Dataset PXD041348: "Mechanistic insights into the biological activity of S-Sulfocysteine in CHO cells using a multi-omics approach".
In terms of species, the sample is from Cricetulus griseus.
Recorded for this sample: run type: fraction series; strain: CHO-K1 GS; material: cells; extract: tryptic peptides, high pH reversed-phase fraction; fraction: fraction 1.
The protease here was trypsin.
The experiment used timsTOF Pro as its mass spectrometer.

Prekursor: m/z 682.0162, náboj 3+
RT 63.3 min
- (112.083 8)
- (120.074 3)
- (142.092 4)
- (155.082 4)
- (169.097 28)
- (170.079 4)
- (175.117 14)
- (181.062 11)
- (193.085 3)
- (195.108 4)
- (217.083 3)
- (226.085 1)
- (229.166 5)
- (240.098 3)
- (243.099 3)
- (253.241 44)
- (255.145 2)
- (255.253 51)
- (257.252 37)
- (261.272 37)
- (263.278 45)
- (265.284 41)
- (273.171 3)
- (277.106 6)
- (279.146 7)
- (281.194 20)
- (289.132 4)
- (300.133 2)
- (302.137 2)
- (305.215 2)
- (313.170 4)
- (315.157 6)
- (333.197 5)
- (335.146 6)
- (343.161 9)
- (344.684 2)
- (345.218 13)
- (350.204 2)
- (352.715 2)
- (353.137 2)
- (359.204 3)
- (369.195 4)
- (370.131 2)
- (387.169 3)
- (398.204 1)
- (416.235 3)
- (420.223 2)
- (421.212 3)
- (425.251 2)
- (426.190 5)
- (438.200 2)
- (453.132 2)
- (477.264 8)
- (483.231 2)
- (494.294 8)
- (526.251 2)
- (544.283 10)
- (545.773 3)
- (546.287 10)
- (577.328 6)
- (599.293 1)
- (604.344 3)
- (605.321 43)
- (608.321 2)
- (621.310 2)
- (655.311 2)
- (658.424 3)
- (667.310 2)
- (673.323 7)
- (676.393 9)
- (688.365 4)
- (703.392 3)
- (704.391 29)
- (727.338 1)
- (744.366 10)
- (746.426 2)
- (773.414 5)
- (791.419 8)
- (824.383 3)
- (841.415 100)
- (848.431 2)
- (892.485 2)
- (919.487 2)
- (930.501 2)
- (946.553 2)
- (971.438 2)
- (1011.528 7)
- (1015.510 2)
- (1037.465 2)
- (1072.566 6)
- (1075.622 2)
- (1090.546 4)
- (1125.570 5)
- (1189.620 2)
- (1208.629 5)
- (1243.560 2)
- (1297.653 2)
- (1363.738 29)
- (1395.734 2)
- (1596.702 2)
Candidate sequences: {"(tmtpro)-GDQVSQNGLPAEQGSPR": "99%"}
Modifications: a TMTpro tag on the N-terminus
Elemental formula: C78[13C]7H139N25[15N]2O31
Monoisotopic mass: 2043.0306 Da
Intensity explained: 35%
Measured neutral mass: 2043.027 Da
Order taken from the database: G1-D2, Q13-G14, S15-P16
Peak labels: 175.117 y1+ +R, 359.204 y3+ +SP, 544.283 y5+ +QG, 673.323 y6+ +E, 744.366 y7+ +A, 841.415 y8+ +P, 421.212 y8++, 1011.528 y10+ +GL, 1125.570 y11+ +N, 477.264 b2+ +(tmtpro)-GD, 605.321 b3+ +Q, 704.391 b4+ +V, 791.419 b5+ +S, 919.487 b6+ +Q, 1090.546 b8+ +NG, 255.145 y2-NH3+, 655.311 y6-H2O+, 727.338 y7-NH3+, 824.383 y8-NH3+, 773.414 b5-H2O+, 1015.510 b7-H2O+, 577.328 a3+, 676.393 a4+, 300.133 QNG internal, 343.161 DQV internal, 305.215 whole tag